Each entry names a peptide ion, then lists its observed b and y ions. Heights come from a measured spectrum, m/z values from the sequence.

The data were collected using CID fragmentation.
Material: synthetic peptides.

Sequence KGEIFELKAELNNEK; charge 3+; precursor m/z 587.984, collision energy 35
```
<186.124, 1> (b2),
<214.629, 1> (b4²⁺),
<252.624, 1> (y4²⁺),
<276.155, 1> (y2),
<288.163, 1> (b5²⁺),
<309.166, 1> (y5²⁺),
<315.166, 1> (b3),
<352.684, 1> (b6²⁺),
<373.688, 1> (y6²⁺),
<390.198, 2> (y3),
<409.206, 1> (y7²⁺),
<409.226, 1> (b7²⁺),
<428.250, 2> (b4),
<473.254, 6> (y8²⁺),
<473.274, 6> (b8²⁺),
<504.241, 3> (y4),
<508.792, 2> (b9²⁺),
<573.314, 3> (b10²⁺),
<575.319, 2> (b5),
<594.317, 1> (y10²⁺),
<617.325, 9> (y5),
<629.856, 1> (b11²⁺),
<667.851, 3> (y11²⁺),
<704.361, 14> (b6),
<724.393, 6> (y12²⁺),
<743.899, 1> (b13²⁺),
<746.368, 10> (y6),
<788.914, 4> (y13²⁺),
<808.420, 7> (b14²⁺),
<817.405, 100> (y7),
<817.425, 100> (y14²⁺),
<817.445, 100> (b7),
<945.500, 6> (y8),
<945.540, 6> (b8),
<1016.578, 1> (b9),
<1058.584, 1> (y9),
<1145.620, 1> (b10),
<1187.627, 1> (y10),
<1258.704, 1> (b11),
<1334.695, 1> (y11),
<1372.747, 1> (b12),
<1447.779, 1> (y12)
```

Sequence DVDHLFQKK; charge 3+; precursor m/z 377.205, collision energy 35
```
<138.108, 1> (y2²⁺),
<147.113, 1> (y1),
<202.137, 1> (y3²⁺),
<215.103, 7> (b2),
<234.098, 1> (b4²⁺),
<275.208, 1> (y2),
<275.671, 1> (y4²⁺),
<290.640, 1> (b5²⁺),
<330.130, 1> (b3),
<332.213, 1> (y5²⁺),
<364.174, 1> (b6²⁺),
<400.742, 11> (y6²⁺),
<403.266, 1> (y3),
<458.256, 100> (y7²⁺),
<467.188, 1> (b4),
<492.251, 1> (b8²⁺),
<507.790, 4> (y8²⁺),
<550.335, 1> (y4),
<580.273, 1> (b5),
<663.419, 1> (y5),
<727.341, 1> (b6),
<800.478, 1> (y6),
<855.400, 1> (b7)
```

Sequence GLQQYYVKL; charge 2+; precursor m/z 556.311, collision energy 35
```
<171.113, 2> (b2),
<260.197, 49> (y2),
<299.171, 7> (b3),
<343.200, 1> (y5²⁺),
<359.265, 12> (y3),
<407.229, 1> (y6²⁺),
<427.230, 7> (b4),
<471.258, 43> (y7²⁺),
<490.764, 31> (b8²⁺),
<522.329, 15> (y4),
<527.800, 2> (y8²⁺),
<590.293, 19> (b5),
<685.392, 12> (y5),
<753.357, 16> (b6),
<813.451, 18> (y6),
<852.425, 100> (b7),
<941.509, 11> (y7),
<980.520, 12> (b8)
```

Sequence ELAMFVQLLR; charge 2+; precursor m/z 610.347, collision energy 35
```
<175.119, 5> (y1),
<243.134, 8> (b2),
<288.203, 28> (y2),
<314.171, 11> (b3),
<388.245, 1> (y6²⁺),
<401.287, 24> (y3),
<445.212, 8> (b4),
<453.765, 9> (y7²⁺),
<489.284, 10> (y8²⁺),
<529.346, 64> (y4),
<545.826, 8> (y9²⁺),
<592.280, 17> (b5),
<628.414, 69> (y5),
<691.348, 13> (b6),
<775.482, 100> (y6),
<819.407, 7> (b7),
<906.523, 29> (y7),
<932.491, 17> (b8),
<977.560, 31> (y8),
<1045.575, 18> (b9),
<1090.644, 1> (y9)
```

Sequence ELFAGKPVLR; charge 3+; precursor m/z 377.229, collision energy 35
```
<144.605, 1> (y2²⁺),
<175.119, 1> (y1),
<194.139, 1> (y3²⁺),
<242.666, 38> (y4²⁺),
<243.134, 38> (b2),
<288.203, 4> (y2),
<306.713, 37> (y5²⁺),
<323.682, 1> (b6²⁺),
<335.224, 100> (y6²⁺),
<370.742, 72> (y7²⁺),
<372.208, 4> (b7²⁺),
<387.271, 2> (y3),
<390.202, 1> (b3),
<421.742, 1> (b8²⁺),
<444.277, 37> (y8²⁺),
<461.239, 1> (b4),
<478.284, 1> (b9²⁺),
<484.324, 17> (y4),
<518.261, 1> (b5),
<612.419, 1> (y5),
<646.356, 1> (b6),
<669.441, 1> (y6)
```

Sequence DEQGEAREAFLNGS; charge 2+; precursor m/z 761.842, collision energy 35
```
<245.077, 2> (b2),
<277.114, 8> (y3),
<373.135, 14> (b3),
<390.198, 11> (y4),
<393.672, 1> (b7²⁺),
<430.157, 3> (b4),
<447.227, 1> (y8²⁺),
<458.194, 2> (b8²⁺),
<493.712, 1> (b9²⁺),
<537.267, 32> (y5),
<547.267, 2> (y10²⁺),
<559.199, 12> (b5),
<567.247, 12> (b10²⁺),
<608.304, 6> (y6),
<623.789, 21> (b11²⁺),
<630.237, 6> (b6),
<639.807, 23> (y12²⁺),
<680.810, 94> (b12²⁺),
<704.329, 7> (y13²⁺),
<709.321, 47> (b13²⁺),
<737.346, 8> (y7),
<786.338, 11> (b7),
<893.448, 11> (y8),
<915.380, 16> (b8),
<964.485, 14> (y9),
<986.417, 93> (b9),
<1093.527, 4> (y10),
<1133.486, 100> (b10),
<1150.549, 10> (y11),
<1246.570, 90> (b11),
<1278.607, 1> (y12),
<1360.613, 1> (b12)
```

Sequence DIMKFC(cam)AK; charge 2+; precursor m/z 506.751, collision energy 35
```
<147.113, 3> (y1),
<218.150, 5> (y2),
<229.118, 24> (b2),
<263.128, 2> (y4²⁺),
<318.165, 2> (b5²⁺),
<327.176, 3> (y5²⁺),
<360.159, 9> (b3),
<378.181, 12> (y3),
<392.696, 72> (y6²⁺),
<398.180, 1> (b6²⁺),
<449.238, 77> (y7²⁺),
<488.254, 22> (b4),
<525.249, 53> (y4),
<635.322, 8> (b5),
<653.344, 52> (y5),
<784.384, 100> (y6),
<795.353, 5> (b6),
<866.390, 20> (b7),
<897.469, 1> (y7)
```

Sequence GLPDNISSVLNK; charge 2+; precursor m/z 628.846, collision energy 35
```
<261.156, 1> (y2),
<268.166, 1> (b3),
<324.190, 1> (y6²⁺),
<374.240, 2> (y3),
<383.193, 1> (b4),
<473.308, 1> (y4),
<495.267, 1> (y9²⁺),
<497.235, 1> (b5),
<543.793, 100> (y10²⁺),
<560.340, 2> (y5),
<600.335, 1> (y11²⁺),
<610.320, 4> (b6),
<647.372, 6> (y6),
<697.352, 1> (b7),
<760.456, 1> (y7),
<784.384, 1> (b8),
<874.499, 1> (y8),
<883.452, 1> (b9),
<989.526, 1> (y9),
<996.536, 1> (b10),
<1086.579, 4> (y10),
<1110.579, 1> (b11)
```